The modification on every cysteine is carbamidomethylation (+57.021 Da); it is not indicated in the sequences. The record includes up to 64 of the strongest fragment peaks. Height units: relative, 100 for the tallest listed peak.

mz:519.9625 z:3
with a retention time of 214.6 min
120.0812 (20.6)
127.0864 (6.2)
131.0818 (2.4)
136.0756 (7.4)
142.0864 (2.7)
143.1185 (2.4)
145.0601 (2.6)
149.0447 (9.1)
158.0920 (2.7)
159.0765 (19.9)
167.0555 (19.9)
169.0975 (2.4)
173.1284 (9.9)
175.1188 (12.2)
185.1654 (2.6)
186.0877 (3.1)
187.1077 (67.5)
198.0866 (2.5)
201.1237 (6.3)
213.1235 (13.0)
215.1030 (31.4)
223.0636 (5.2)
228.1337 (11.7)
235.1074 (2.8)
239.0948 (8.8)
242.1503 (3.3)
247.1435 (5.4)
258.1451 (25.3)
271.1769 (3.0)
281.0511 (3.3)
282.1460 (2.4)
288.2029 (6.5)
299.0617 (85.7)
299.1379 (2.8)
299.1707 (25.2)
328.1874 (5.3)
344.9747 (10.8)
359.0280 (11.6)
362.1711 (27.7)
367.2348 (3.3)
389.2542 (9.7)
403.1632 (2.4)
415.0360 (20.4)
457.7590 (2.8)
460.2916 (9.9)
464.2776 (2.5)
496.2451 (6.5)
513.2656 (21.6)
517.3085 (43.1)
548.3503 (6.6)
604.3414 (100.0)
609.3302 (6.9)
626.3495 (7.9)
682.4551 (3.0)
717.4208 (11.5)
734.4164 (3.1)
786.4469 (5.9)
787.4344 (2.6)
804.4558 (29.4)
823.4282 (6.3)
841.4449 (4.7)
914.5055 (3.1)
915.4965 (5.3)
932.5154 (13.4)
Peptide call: DVLNALQSLSGATLR (probable)
Modified residues: none | Calculated mass: 1556.8522 Da | Mass error: +8.6 ppm | Matched intensity: 61% | Bond coverage: 12 of 14 | Residues the ladder does not order: D1-V2, N4-A5
Fragment annotation: 604.3414 [y6], 187.1077 [a2], 517.3085 [y5], 215.1030 [b2], 804.4558 [y8], 258.1451 [internal LSG], 299.1707 [internal LNA], 513.2656 [b5], 932.5154 [y9], 175.1188 [y1], 228.1337 [internal LN], 717.4208 [y7], 460.2916 [y4], 173.1284 [internal SL-CO], 389.2542 [y3], 626.3495 [b6], 609.3302 [b6-NH3], 288.2029 [y2], 496.2451 [b5-NH3], 201.1237 [internal SL], 823.4282 [b8-H2O], 786.4469 [y8-H2O], 328.1874 [b3], 915.4965 [y9-NH3], 841.4449 [b8], 242.1503 [internal LQ], 186.0877 [internal NA], 914.5055 [y9-H2O], 271.1769 [y2-NH3], 457.7590 [y9-H2O++], 158.0920 [y1-NH3], 787.4344 [y8-NH3], 145.0601 [internal SG]

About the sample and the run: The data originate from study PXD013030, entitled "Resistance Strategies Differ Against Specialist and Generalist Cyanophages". Sample details: organism: Synechococcus; treatment: cyanophage infection. Digestion protease: trypsin. The spectra come from Q Exactive, and fragmentation was by HCD.